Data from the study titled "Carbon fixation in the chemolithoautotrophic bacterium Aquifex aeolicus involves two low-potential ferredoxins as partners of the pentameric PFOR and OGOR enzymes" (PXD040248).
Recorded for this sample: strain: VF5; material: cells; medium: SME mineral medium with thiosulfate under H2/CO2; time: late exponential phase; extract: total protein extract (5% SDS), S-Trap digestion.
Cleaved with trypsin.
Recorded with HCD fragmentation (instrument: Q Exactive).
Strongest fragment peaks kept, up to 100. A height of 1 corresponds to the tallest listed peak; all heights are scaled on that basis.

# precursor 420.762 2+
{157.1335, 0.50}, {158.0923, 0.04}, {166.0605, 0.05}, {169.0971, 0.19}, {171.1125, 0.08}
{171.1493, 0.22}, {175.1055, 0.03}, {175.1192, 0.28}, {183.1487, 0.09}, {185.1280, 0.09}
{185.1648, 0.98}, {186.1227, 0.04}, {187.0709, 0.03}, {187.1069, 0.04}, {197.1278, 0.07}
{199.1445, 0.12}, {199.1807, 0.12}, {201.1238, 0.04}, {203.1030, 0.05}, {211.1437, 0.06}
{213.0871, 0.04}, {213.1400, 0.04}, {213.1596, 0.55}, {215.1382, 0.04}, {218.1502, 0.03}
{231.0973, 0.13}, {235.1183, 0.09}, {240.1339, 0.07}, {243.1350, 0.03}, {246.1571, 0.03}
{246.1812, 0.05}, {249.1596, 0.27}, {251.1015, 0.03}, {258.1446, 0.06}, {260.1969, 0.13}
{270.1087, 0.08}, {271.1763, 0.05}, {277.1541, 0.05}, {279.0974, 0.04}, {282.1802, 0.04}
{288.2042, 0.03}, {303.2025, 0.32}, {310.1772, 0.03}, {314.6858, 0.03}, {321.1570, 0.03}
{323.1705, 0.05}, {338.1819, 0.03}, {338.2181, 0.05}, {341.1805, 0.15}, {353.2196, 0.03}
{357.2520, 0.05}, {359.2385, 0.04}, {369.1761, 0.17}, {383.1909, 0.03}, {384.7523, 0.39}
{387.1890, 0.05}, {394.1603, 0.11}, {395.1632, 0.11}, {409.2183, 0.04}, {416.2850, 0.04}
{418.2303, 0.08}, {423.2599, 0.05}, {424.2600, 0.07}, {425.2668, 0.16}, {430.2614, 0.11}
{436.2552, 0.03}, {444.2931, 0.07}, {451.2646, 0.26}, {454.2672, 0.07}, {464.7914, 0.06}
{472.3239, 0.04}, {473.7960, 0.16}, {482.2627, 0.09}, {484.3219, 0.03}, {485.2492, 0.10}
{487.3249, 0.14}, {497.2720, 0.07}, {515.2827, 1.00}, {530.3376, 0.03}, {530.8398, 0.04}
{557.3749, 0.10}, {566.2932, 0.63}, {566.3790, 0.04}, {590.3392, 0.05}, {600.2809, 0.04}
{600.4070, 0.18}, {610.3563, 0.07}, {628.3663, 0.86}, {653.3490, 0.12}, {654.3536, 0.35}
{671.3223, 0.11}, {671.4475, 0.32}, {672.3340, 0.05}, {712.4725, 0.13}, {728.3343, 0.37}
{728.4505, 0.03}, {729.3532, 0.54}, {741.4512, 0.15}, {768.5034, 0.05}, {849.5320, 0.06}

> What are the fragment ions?
246.1812  y2 +VK
303.2025  y3 +G
418.2303  y4 +D
515.2827  y5 +P
258.1446  y5^2+
628.3663  y6 +I
314.6858  y6^2+
741.4512  y7 +I
213.1596  b2 +VI
497.2720  y5-H2O
610.3563  y6-H2O
185.1648  a2
270.1087  int. PDG
369.1761  int. PDGV
383.1909  int. IPDG

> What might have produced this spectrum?
VIIPDGVK
ID confidence: 0.99

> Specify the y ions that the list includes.
y2, y3, y4, y5, y6 and y7.

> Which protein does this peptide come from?
Glutamate synthase [NADPH] large chain (gltB, O67512), residues 1321 to 1328.

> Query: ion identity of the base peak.
m/z 515.2827 corresponds to y5, i.e. the last 5 residues (PDGVK), charge 1+.